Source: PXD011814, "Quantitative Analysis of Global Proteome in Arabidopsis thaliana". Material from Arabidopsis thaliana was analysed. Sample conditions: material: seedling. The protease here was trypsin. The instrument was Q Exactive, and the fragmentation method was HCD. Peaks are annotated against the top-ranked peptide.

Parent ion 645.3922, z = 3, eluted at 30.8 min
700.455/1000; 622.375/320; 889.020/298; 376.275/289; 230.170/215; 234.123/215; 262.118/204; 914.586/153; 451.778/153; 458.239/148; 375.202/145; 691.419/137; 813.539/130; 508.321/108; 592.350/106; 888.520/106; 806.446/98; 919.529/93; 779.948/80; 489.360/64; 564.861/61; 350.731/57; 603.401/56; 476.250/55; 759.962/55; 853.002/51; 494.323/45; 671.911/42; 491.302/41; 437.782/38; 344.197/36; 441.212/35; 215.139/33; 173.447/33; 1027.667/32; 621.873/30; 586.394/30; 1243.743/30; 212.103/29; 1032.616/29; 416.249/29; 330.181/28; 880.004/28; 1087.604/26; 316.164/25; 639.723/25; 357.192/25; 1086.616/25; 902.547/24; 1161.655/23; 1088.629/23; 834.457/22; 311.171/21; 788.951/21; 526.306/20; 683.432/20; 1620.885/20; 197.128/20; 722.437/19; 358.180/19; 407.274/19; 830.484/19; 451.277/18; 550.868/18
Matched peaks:
y1: 376.28
y2: 491.30
y3: 592.35
y4: 691.42
y5: 806.45
y6: 919.53
y7: 1032.62
y8: 1161.66
y9^2: 759.96
b1: 416.25
b3: 902.55
b3^2: 451.78
b4^2: 508.32
b5^2: 564.86
b6: 1243.74
b6^2: 622.38
b7^2: 671.91
b8^2: 722.44
b9^2: 779.95
cleaved tag: 230.17
Peptide call: [+229.1629]-WK[+229.1629]EILDVTDK[+229.1629]
Confidence: very strong, 99%
Modified residues: a TMT 6/10/11-plex tag on the N-terminus, a TMT 6/10/11-plex tag on K2 and a TMT 6/10/11-plex tag on K10 | Precursor error: +2.8 ppm | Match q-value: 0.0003 | Source protein: Eukaryotic translation initiation factor isoform 4E (EIF(ISO)4E, O04663) | Residues: 173-182 | Observed mass: 1933.155 Da